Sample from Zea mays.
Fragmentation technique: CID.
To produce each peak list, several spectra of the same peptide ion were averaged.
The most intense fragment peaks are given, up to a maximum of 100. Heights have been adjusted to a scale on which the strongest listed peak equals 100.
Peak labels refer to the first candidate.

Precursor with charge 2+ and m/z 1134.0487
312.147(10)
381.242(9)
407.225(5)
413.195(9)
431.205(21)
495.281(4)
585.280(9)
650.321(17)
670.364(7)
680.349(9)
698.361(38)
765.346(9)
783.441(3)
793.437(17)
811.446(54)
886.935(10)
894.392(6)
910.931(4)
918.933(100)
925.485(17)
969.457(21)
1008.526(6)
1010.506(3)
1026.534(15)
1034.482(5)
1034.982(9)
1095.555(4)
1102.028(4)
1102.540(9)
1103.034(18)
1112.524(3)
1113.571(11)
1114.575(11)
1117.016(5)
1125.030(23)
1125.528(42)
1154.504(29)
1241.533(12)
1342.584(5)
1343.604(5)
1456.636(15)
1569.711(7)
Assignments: 407.225 is y(3) +M[Oxidation]IK; 650.321 is y(5) +GW; 765.346 is y(6) +D; 894.392 is y(7) +E; 1154.504 is y(9) +PY; 1241.533 is y(10) +S; 1342.584 is y(11) +T; 1456.636 is y(12) +N; 1569.711 is y(13) +I; 918.933 is y(16)++ +PGL; 969.457 is y(17)++ +T; 431.205 is b(4); 585.280 is b(6) +PG; 698.361 is b(7) +L; 811.446 is b(8) +I; 925.485 is b(9) +N; 1026.534 is b(10) +T; 1113.571 is b(11) +S; 886.935 is y(16)-CH4SO++; 312.147 is b(3)-H2O; 413.195 is b(4)-H2O; 680.349 is b(7)-H2O; 793.437 is b(8)-H2O; 1008.526 is b(10)-H2O; 1095.555 is b(11)-H2O; 670.364 is a(7); 783.441 is a(8); 1102.028 is p-CH4SO++; 1125.030 is p-H2O++; 1125.528 is p-NH3++; 381.242 is int(PGLI); 495.281 is int(PGLIN); 1114.575 is b(11) 13C; 1343.604 is y(11) 13C
First choice: LSETPGLINTSPYEDGWM[Oxidation]IK
How sure: 0.98
Formula: C101H155N23O34S
Calculated monoisotopic mass: 2266.0828 Da
Matched intensity: 91%